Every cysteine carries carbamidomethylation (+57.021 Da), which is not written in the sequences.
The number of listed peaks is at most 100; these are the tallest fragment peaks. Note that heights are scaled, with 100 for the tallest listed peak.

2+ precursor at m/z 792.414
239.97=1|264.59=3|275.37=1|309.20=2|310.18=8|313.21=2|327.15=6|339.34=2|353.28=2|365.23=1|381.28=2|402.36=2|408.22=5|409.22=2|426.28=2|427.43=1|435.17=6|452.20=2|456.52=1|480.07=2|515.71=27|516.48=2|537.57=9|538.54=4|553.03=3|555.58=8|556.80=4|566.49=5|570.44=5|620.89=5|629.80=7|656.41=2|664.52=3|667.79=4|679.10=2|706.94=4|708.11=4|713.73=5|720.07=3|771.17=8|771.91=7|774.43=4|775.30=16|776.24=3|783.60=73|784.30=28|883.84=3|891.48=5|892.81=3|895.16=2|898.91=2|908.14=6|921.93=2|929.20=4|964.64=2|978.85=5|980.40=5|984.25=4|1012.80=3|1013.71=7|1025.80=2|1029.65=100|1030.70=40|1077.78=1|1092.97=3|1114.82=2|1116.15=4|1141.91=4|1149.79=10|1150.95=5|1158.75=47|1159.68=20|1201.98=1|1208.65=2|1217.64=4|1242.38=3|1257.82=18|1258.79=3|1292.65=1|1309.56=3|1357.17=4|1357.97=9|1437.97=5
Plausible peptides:
- QVVVEPQQQLCQK, 99%
Modified residues: only the fixed ones | Formula: C67H114N20O22S | Calculated mass: 1582.8137 Da | Intensity explained: 59% | Bonds covered: 6 of 12 | From protein: Aryl hydrocarbon receptor (AHR, P35869) | Position in protein: 629-641 | Species: Homo sapiens | Order taken from the database: Q1-V2, P6-L10, Q12-K13
Peak labels: 275.37 y2, 435.17 y3, 1029.65 y8, 515.71 y8^2, 1158.75 y9, 1257.82 y10, 679.10 y11^2, 426.28 b4, 555.58 b5, 1149.79 b10, 309.20 b3-H2O, 310.18 b3-NH3, 537.57 b5-H2O, 783.60 precursor-H2O^2, 1030.70 y8+i, 1150.95 b10+i, 1159.68 y9+i, 1258.79 y10+i

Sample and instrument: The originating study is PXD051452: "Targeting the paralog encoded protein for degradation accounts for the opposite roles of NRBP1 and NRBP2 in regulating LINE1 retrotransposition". Sample species: Homo sapiens. Experimental condition: strain: MCF-7; material: cells; extract: immunoprecipitate, in-gel trypsin digest. The protease here was trypsin. Fragment masses are of low resolution, good to about 0.5 m/z.